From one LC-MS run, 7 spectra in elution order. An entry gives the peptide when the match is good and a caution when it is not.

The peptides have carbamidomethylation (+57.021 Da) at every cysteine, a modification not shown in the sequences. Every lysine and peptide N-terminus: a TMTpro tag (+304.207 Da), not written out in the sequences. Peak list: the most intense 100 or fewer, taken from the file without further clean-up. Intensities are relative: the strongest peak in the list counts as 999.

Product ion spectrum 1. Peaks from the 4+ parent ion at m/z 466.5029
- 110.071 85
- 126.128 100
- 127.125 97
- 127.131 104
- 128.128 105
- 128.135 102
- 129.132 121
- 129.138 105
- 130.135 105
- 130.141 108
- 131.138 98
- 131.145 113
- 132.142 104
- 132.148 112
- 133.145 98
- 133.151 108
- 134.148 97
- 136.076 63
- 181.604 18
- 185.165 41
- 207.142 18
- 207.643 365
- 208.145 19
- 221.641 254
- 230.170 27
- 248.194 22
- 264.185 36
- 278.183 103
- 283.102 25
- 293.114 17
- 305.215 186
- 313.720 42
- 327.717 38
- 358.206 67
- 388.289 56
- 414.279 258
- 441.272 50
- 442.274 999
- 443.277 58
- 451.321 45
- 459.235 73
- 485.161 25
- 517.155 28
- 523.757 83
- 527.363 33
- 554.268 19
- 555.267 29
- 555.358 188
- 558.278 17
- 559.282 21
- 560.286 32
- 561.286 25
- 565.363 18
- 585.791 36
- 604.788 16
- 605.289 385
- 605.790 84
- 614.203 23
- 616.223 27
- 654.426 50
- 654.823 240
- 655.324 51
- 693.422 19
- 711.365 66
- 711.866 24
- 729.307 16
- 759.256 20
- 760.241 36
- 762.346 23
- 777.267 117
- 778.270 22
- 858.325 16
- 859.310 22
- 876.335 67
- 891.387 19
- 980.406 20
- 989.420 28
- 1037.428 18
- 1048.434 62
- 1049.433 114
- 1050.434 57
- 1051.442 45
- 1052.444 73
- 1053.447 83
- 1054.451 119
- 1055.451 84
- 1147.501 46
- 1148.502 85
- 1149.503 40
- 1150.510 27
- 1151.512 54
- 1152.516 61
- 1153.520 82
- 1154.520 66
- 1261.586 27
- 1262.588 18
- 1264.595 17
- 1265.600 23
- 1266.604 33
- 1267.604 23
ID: HLVYESDQNK, carrying a sodium ion in place of a proton (+21.982 Da) at an undetermined site (prob. 90%)
Neutral mass: 1861.982 Da
Ion assignments:
y1: 451.321
y2: 565.363
y3: 693.422
y5(2+): 459.235
y6(2+): 523.757
y7(2+): 605.289
y8(2+): 654.823
y9(2+): 711.365
b1: 442.274
b1(2+): 221.641
b2: 555.358
b2(2+): 278.183
b3: 654.426
b3(2+): 327.717
b7(2+): 585.791
a1: 414.279
a2: 527.363
internal-YE: 293.114
internal-YESD(na): 517.155
immonium H: 110.071
immonium Y: 136.076
cleaved tag: 305.215
tag reporter: 126.128
tag reporter: 127.125
tag reporter: 127.131
tag reporter: 128.128
tag reporter: 128.135
tag reporter: 129.132
tag reporter: 129.138
tag reporter: 130.135
tag reporter: 130.141
tag reporter: 131.138
tag reporter: 131.145
tag reporter: 132.142
tag reporter: 132.148
tag reporter: 133.145
tag reporter: 133.151
tag reporter: 134.148
b1 13C: 443.277
y7(2+) 13C: 605.790
y8(2+) 13C: 655.324
y9(2+) 13C: 711.866

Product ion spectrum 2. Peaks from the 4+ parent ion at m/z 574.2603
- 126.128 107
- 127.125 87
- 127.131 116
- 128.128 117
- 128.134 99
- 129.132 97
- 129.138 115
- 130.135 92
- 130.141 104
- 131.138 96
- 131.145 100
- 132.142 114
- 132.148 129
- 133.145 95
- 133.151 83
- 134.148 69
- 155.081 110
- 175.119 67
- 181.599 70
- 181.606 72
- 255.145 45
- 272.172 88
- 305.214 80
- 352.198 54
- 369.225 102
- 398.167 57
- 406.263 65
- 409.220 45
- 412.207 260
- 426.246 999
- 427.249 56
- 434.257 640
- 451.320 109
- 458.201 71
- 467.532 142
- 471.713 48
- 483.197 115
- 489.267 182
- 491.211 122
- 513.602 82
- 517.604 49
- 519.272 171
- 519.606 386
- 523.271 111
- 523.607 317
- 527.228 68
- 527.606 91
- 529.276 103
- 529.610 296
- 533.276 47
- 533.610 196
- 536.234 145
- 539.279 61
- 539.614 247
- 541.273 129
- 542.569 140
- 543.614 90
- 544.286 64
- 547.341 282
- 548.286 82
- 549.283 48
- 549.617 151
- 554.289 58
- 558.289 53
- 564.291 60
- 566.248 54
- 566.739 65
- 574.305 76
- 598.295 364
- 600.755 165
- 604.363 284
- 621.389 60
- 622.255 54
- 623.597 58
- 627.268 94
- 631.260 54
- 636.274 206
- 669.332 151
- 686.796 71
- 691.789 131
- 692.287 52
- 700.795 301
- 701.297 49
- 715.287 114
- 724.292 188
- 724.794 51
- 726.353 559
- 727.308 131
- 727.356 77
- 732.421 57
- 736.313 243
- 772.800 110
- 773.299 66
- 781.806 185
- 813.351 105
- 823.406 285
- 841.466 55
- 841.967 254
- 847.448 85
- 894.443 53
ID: ELGQDGEEAEAPGAGDGPPR and a calcium ion in place of two protons (+37.947 Da), position not fixed by the fragments (prob. 90%)
Neutral mass: 2293.012 Da
Ion assignments:
y1: 175.119
y2: 272.172
y3: 369.225
y4: 426.246
y5: 541.273
y6: 598.295
y7: 669.332
y8: 726.353
y9: 823.406
y9(2+): 412.207
y10: 894.443
y13(2+): 631.260
y15(2+): 724.292
y16(2+): 781.806
b1: 434.257
b2: 547.341
b3: 604.363
b4: 732.421
b5: 847.448
y2-17: 255.145
y3-17: 352.198
y4-17: 409.220
y13-18(2+): 622.255
y15-18(2+): 715.287
y16-18(2+): 772.800
a1: 406.263
internal-PG: 155.081
internal-PGAGD: 398.167
cleaved tag: 305.214
tag reporter: 126.128
tag reporter: 127.125
tag reporter: 127.131
tag reporter: 128.128
tag reporter: 128.134
tag reporter: 129.132
tag reporter: 129.138
tag reporter: 130.135
tag reporter: 130.141
tag reporter: 131.138
tag reporter: 131.145
tag reporter: 132.142
tag reporter: 132.148
tag reporter: 133.145
tag reporter: 133.151
tag reporter: 134.148
y4 13C: 427.249
y15(2+) 13C: 724.794
y8 13C: 727.356
y16-18(2+) 13C: 773.299

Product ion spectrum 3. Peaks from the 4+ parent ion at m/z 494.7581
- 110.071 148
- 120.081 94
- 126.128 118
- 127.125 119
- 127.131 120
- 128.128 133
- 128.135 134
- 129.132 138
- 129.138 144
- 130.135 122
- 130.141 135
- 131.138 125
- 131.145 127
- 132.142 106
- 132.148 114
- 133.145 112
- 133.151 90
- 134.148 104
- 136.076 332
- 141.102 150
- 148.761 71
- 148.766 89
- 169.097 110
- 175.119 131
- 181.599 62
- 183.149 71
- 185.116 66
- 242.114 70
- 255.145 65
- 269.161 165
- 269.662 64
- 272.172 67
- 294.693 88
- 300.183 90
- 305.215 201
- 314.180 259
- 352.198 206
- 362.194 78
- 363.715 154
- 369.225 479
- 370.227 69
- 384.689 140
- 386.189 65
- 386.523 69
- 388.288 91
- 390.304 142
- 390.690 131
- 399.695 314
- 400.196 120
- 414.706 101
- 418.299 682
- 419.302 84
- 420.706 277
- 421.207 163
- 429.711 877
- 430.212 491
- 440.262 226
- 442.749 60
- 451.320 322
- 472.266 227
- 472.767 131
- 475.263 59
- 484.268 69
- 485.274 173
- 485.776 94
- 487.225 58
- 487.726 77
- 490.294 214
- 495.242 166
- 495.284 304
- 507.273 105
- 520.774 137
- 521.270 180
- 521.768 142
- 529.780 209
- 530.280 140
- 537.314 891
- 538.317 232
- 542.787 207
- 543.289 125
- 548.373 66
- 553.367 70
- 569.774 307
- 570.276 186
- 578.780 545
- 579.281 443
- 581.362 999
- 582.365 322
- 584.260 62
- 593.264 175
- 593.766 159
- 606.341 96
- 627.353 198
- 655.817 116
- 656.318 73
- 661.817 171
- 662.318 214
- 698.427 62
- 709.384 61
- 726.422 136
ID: IYPLPDDPSVPAPPR plus a calcium ion in place of two protons (+37.947 Da), site not determined (prob. 90%)
Neutral mass: 1975.003 Da
Ion assignments:
y1: 175.119
y2: 272.172
y3: 369.225
y3(2+): 185.116
y4: 440.262
y5: 537.314
y5(2+): 269.161
y9(2+): 487.225
y11(2+): 593.264
b1: 418.299
b2: 581.362
y2-17: 255.145
y3-17: 352.198
y11-18(2+): 584.260
a1: 390.304
a2: 553.367
immonium Y: 136.076
cleaved tag: 305.215
tag reporter: 126.128
tag reporter: 127.125
tag reporter: 127.131
tag reporter: 128.128
tag reporter: 128.135
tag reporter: 129.132
tag reporter: 129.138
tag reporter: 130.135
tag reporter: 130.141
tag reporter: 131.138
tag reporter: 131.145
tag reporter: 132.142
tag reporter: 132.148
tag reporter: 133.145
tag reporter: 133.151
tag reporter: 134.148
y5(2+) 13C: 269.662
y3 13C: 370.227
b1 13C: 419.302
y5 13C: 538.317
b2 13C: 582.365
y11(2+) 13C: 593.766

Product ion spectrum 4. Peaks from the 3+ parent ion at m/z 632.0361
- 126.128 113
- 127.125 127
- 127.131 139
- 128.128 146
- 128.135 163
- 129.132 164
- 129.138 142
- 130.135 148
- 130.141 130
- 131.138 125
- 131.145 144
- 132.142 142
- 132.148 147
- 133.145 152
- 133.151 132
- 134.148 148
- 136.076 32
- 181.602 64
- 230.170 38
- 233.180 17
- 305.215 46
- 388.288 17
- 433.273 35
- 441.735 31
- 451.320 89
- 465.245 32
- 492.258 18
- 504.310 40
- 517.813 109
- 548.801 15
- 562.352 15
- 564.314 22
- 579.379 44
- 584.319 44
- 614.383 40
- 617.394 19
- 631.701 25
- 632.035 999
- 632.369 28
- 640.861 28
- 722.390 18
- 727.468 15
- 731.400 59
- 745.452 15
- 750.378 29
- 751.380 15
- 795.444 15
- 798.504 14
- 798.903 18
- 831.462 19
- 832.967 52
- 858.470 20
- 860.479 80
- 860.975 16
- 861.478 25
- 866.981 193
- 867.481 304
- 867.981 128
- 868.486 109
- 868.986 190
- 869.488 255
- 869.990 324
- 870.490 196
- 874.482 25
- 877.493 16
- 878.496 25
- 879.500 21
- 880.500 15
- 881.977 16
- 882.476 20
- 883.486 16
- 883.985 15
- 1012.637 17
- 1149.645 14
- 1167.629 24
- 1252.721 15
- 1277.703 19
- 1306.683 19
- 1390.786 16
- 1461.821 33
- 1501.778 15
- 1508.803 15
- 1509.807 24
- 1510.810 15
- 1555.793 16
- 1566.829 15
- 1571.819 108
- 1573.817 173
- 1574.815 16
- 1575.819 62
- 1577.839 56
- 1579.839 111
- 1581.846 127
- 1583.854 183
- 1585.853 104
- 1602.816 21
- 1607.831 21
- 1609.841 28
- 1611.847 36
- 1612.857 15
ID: not identified
Neutral mass: 1893.086 Da

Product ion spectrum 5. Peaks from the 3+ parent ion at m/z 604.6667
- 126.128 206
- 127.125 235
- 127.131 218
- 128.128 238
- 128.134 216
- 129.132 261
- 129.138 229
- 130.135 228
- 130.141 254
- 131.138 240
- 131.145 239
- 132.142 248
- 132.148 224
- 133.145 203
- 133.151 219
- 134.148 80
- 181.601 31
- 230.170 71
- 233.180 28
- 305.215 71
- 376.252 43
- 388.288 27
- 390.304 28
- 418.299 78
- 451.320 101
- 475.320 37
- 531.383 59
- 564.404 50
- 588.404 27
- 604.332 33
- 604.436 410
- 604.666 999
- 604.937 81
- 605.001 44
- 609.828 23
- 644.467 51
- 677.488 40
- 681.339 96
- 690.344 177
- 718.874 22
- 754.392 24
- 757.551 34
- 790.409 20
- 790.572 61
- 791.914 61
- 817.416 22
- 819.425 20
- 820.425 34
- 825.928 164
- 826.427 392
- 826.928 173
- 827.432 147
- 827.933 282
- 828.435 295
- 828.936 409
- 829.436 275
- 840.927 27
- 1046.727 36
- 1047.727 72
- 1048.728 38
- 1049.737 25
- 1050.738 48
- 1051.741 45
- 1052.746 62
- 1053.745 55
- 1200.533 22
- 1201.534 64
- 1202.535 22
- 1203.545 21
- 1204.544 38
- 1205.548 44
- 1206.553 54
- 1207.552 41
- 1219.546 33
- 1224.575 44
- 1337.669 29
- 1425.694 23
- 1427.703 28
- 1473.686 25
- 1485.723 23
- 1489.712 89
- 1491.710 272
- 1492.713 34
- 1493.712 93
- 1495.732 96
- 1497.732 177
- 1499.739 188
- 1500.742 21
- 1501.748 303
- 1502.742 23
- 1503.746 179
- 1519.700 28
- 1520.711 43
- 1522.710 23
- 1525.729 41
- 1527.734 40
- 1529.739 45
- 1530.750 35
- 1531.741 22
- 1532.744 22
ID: AVLFCLSEDK, carrying a sodium ion in place of a proton (+21.982 Da) at an undetermined site (prob. 40%)
Neutral mass: 1810.978 Da
Ion assignments:
y1: 451.320
y8: 1337.669
y9(2+): 718.874
b1: 376.252
b2: 475.320
b3: 588.404
p(3+): 604.666
cleaved tag: 305.215
tag reporter: 126.128
tag reporter: 127.125
tag reporter: 127.131
tag reporter: 128.128
tag reporter: 128.134
tag reporter: 129.132
tag reporter: 129.138
tag reporter: 130.135
tag reporter: 130.141
tag reporter: 131.138
tag reporter: 131.145
tag reporter: 132.142
tag reporter: 132.148
tag reporter: 133.145
tag reporter: 133.151
tag reporter: 134.148
p(3+) 13C: 605.001

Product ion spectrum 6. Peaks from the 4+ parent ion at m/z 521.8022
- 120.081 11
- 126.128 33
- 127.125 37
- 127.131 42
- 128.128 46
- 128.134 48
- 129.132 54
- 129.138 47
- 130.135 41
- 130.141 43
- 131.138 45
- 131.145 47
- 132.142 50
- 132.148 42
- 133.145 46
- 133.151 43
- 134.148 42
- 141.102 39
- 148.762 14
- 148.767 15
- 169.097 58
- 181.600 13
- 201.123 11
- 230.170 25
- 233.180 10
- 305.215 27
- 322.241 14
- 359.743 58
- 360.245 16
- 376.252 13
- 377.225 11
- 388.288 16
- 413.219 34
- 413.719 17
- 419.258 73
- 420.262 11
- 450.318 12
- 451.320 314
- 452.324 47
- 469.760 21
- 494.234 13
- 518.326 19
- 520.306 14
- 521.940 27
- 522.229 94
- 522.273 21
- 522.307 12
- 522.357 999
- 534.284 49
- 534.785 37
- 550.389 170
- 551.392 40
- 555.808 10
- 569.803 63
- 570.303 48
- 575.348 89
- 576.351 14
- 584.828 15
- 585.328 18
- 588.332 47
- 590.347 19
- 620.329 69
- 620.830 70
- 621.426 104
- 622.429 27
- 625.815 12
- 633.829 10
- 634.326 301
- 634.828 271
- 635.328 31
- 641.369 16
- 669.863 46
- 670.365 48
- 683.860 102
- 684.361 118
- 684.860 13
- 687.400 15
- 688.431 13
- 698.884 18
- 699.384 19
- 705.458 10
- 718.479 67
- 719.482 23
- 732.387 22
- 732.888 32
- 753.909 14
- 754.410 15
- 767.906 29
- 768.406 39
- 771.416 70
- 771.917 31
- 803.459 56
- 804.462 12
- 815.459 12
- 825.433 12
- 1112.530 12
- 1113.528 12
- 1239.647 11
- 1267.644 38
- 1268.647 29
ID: unknown
Neutral mass: 2083.180 Da

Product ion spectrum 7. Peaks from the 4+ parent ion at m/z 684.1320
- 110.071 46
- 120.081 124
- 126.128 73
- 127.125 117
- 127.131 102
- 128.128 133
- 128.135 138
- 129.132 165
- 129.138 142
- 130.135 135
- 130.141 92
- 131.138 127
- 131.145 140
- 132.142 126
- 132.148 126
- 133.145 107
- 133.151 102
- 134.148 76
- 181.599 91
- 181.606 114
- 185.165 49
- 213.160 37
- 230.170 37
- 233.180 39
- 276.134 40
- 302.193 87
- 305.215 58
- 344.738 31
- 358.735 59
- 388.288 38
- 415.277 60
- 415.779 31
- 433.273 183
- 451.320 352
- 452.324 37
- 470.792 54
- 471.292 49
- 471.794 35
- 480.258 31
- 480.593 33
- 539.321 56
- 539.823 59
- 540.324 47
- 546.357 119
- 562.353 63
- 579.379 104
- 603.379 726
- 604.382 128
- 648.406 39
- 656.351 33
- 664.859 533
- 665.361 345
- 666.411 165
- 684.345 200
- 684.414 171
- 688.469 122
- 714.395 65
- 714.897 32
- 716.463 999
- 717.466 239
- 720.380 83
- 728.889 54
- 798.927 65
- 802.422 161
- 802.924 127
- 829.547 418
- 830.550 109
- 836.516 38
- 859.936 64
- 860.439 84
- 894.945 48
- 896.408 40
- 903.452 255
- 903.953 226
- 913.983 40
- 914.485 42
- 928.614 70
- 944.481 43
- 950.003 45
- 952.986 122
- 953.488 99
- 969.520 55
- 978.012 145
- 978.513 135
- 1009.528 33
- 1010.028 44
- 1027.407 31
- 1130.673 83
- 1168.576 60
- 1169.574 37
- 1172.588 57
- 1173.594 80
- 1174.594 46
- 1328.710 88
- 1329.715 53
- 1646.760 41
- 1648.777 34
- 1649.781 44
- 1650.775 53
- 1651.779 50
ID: not identified
Neutral mass: 2732.499 Da

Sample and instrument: The origin of the sample is Mus musculus. The study develops a luminescence-based high-throughput assay for GLUT4 translocation and identifies a small-molecule insulin sensitizer that acts through Unc119 proteins, independently of PPAR. Proteomics samples were TMTpro 16-plex labelled, pooled and fractionated, so each run holds a mix of conditions. Recorded for this sample: multiplex: pooled TMTpro-16plex channels of mixed experimental conditions. Enzymatic digestion was performed using trypsin. Fragment spectra were generated by HCD and measured on Orbitrap Eclipse.